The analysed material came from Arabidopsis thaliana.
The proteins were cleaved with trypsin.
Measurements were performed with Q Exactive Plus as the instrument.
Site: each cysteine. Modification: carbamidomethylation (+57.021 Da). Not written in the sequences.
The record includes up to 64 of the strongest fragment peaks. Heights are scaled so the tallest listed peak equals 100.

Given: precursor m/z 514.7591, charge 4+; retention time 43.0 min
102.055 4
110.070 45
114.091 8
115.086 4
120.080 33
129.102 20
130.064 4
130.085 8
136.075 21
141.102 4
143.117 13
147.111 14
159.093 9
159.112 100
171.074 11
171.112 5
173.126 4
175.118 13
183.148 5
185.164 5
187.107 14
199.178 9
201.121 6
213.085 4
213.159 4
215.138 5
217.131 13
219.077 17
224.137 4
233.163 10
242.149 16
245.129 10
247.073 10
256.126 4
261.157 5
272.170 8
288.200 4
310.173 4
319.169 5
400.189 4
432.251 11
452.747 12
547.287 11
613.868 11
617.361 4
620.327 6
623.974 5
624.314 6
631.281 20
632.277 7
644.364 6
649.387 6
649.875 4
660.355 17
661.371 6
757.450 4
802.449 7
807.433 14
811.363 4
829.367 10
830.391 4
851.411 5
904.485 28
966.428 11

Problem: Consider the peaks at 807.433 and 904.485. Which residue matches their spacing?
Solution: The spacing of 97.052 matches proline (P), whose residue mass is 97.053.

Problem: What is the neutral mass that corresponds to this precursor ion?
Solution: The calculation (m/z − 1.00728) × 4 returns 2055.007 Da.

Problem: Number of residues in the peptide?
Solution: Its length is 18 residues.

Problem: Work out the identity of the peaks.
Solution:
mz,ion
175.12,y1 +R
319.17,y3 +SG
432.25,y4 +L
547.29,y5 +D
660.36,y6 +L
807.43,y7 +F
904.49,y8 +P
452.75,y8(2+)
620.33,y11(2+) +PTH
623.97,y16(3+)
187.11,b2 +SV
400.19,b7-H2O(2+)
159.11,a2
173.13,internal LS-CO
201.12,internal LS
213.09,internal PD
217.13,internal PF-CO
233.16,internal FL-CO
245.13,internal PF
261.16,internal FL
110.07,immonium H
120.08,immonium F

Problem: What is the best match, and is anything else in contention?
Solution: SVDFRPDPTHPFLDLSGR (confidence 99%)

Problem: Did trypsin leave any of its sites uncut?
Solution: It has none.